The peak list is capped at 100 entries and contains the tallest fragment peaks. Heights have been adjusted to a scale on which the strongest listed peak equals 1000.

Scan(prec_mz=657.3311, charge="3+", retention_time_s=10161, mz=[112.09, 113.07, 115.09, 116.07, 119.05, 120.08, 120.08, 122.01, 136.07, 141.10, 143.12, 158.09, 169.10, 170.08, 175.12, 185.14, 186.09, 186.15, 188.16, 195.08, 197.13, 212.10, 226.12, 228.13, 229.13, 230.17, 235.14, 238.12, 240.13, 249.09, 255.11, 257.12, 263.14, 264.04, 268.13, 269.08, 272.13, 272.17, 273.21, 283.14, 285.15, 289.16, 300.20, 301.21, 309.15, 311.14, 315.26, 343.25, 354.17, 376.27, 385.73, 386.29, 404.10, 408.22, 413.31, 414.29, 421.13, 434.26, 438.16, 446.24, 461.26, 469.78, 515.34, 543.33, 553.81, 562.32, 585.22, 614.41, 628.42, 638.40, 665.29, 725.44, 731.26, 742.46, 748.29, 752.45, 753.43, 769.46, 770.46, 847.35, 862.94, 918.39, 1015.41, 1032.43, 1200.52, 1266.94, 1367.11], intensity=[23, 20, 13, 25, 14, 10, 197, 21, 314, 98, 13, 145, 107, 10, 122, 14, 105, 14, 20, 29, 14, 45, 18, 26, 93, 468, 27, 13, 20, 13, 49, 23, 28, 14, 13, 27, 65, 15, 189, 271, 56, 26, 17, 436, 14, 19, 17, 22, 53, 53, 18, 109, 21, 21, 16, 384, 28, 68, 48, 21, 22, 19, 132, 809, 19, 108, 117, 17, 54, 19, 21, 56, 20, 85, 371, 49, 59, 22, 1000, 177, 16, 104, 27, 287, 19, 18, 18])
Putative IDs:
1) (+229.16)-AIELNPANAVYFC(+45.99)NR: 0.99
Modifications: a TMT 6/10/11-plex tag on the N-terminus and methylthio (MMTS) blocking on C13; Molecular formula: C84[13C]4H137N22[15N]O24S2; Precursor error: -1.9 ppm; Intensity explained: 85%; Cleavages seen: 12 of 14; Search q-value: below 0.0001
Ion assignments:
ion	m/z
imm(R-NH3)	112.09
imm(F)	120.08
imm(Y)	136.07
int PA-CO	141.10
y1-NH3	158.09
int PA	169.10
y1	175.12
int AN	186.09
int NP	212.10
int LN	228.13
cleaved tag	230.17
int VY-CO	235.14
int ANA	257.12
int VY	263.14
int C(+45.99)N	264.04
y2-NH3	272.13
a1	273.21
int NPA	283.14
int NAV	285.15
y2	289.16
b1	301.21
int YF	311.14
int PANA	354.17
a2	386.29
b2	414.29
y3-NH3	421.13
y3	438.16
a3	515.34
b3	543.33
y4	585.22
b4-H2O	638.40
y5-NH3	731.26
a5	742.46
y5	748.29
b5-H2O	752.45
b5-NH3	753.43
b5	770.46
y6	847.35
y7	918.39
y8-NH3	1015.41
y8	1032.43
y10	1200.52

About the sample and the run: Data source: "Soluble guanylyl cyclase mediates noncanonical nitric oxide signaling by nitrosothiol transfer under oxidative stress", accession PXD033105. The study covers Mus musculus and Rattus norvegicus. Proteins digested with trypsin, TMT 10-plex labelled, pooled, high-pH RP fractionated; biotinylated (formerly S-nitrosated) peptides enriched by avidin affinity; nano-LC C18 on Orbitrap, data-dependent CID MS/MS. The proteins underwent trypsin digestion. The mass spectrometer was Q Exactive HF.